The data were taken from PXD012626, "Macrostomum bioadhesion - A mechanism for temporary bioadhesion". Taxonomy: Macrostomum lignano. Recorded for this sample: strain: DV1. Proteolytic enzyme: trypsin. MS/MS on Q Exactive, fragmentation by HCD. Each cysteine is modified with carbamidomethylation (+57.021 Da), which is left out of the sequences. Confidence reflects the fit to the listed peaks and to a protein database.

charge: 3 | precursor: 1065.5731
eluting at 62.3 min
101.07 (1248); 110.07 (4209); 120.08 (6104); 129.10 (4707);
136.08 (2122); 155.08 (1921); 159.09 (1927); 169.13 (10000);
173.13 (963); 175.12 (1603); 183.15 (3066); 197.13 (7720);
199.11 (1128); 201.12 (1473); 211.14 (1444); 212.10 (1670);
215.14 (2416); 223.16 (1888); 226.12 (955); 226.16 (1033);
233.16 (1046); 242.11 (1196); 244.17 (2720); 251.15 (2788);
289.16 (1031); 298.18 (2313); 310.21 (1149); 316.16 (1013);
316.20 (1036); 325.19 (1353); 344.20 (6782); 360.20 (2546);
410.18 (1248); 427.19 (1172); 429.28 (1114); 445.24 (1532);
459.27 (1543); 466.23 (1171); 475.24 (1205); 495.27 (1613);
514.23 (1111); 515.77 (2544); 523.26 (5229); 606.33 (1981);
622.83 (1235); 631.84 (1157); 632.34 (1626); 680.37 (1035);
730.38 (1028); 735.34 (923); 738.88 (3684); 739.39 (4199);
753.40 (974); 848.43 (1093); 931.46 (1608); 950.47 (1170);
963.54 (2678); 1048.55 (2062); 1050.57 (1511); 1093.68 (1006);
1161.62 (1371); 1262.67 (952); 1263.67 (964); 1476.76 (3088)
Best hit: AGGSHLPDLTVITPVFLPGSGQSPIFFVANR (0.99)
Share of listed intensity explained: 82%; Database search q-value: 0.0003; Residues the ladder does not order: A1-H5, P7-D8, V15-L17, P18-Q22, P24-I25
Labelled peaks: a2 at 101.07, immonium H at 110.07, immonium F at 120.08, int(PG) at 155.08, int(PV-CO) at 169.13, int(TV-CO) at 173.13, y1 at 175.12, int(LP-CO) at 183.15, int(PV) at 197.13, int(TP) at 199.11, int(TV) at 201.12, int(LP) at 211.14, int(LT) at 215.14, int(HL-CO) at 223.16, int(PGS) at 242.11, int(HL) at 251.15, y2 at 289.16, int(TPV) at 298.18, int(PVF) at 344.20, y3 at 360.20, b5 at 410.18, int(PGSGQ) at 427.19, int(TPVF) at 445.24, y4 at 459.27, b10-H2O(2+) at 466.23, b10(2+) at 475.24, a6 at 495.27, int(PGSGQS) at 514.23, b11-H2O(2+) at 515.77, b6 at 523.26, y5 at 606.33, b13-H2O(2+) at 622.83, b13(2+) at 631.84, b13(2+)+i at 632.34, b14(2+) at 680.37, b8 at 735.34, y14(2+) at 738.88, y14(2+)+i at 739.39, y6 at 753.40, b9 at 848.43, b10-H2O at 931.46, y8 at 963.54, b11 at 1048.55, y9 at 1050.57, b12 at 1161.62, b13 at 1262.67, b13+i at 1263.67, y14 at 1476.76